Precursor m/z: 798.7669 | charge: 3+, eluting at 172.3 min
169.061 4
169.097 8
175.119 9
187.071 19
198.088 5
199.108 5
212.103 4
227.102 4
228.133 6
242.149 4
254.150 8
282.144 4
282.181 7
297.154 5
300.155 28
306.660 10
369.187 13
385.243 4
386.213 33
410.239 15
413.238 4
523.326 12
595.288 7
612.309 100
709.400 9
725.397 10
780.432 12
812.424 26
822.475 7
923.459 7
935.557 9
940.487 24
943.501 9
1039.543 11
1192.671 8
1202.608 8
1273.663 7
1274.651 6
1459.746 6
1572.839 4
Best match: EGLLPALQLWAYVQSIPEPNR 0.99
Modified residues: none | Chemical formula: C111H172N28O31 | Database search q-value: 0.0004 | Species: Cupriavidus metallidurans | Residues whose order the peaks leave open: E1-G2, P5-Q8, P17-E18, P19-N20
Peak labels:
612.309 y5
386.213 y3
300.155 b3
812.424 y7
940.487 y8
187.071 b2
410.239 PALQ internal
369.187 y3-NH3
523.326 PALQL internal
1039.543 y9
725.397 y6
306.660 y5²⁺
709.400 PALQLW internal
935.557 b9
175.119 y1
1202.608 y10
1192.671 b11
169.097 PA internal
1273.663 y11
822.475 b8
595.288 y5-NH3
923.459 y8-NH3
282.181 LPA internal
1459.746 y12
228.133 VQ internal
199.108 PE-CO internal
282.144 b3-H2O
1572.839 y13
385.243 a4
413.238 b4
227.102 PE internal
212.103 PN internal
242.149 LQ internal
169.061 b2-H2O

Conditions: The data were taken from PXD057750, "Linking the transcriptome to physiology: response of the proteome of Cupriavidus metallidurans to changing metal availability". The material is from Cupriavidus metallidurans CH34. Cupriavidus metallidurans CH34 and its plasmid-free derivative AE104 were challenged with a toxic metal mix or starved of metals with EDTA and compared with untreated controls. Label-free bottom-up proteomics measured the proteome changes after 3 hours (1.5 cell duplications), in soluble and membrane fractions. Experimental condition: medium: Tris-buffered mineral salt medium with sodium gluconate. The protein sample was treated with trypsin for digestion. Data were collected with HCD fragmentation on Orbitrap Exploris 480.